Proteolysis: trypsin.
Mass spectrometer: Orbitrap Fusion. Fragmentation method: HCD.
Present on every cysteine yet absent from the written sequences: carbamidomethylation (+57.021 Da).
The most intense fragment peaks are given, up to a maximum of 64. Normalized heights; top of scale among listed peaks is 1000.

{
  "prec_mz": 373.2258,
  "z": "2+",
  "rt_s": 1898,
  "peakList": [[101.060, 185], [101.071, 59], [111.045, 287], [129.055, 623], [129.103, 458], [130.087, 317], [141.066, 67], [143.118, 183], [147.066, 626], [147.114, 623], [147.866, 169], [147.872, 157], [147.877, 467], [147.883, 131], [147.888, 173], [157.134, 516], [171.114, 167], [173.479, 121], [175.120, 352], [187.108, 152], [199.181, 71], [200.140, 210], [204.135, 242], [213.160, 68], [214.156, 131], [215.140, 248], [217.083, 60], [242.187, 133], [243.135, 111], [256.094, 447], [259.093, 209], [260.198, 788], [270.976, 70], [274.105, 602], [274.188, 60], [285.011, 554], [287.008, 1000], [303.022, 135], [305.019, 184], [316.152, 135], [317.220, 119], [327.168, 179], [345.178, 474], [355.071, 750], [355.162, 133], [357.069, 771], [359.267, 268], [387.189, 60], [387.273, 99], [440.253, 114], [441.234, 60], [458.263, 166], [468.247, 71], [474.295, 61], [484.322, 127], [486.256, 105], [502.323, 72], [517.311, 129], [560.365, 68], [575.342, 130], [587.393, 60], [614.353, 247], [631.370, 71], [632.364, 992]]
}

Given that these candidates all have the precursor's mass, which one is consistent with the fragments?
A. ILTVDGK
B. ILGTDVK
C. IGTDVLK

Answer: C, IGTDVLK.

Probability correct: 0.99
Matched peaks: 632.364: y6, 260.198: y2, 147.114: y1, 274.105: GTD internal, 129.103: y1-H2O, 256.094: GTD-H2O internal, 130.087: y1-NH3, 359.267: y3, 614.353: y6-H2O, 143.118: a2, 171.114: b2, 458.263: a5, 316.152: TDV internal, 242.187: y2-H2O, 575.342: y5, 486.256: b5, 468.247: b5-H2O, 474.295: y4, 387.189: b4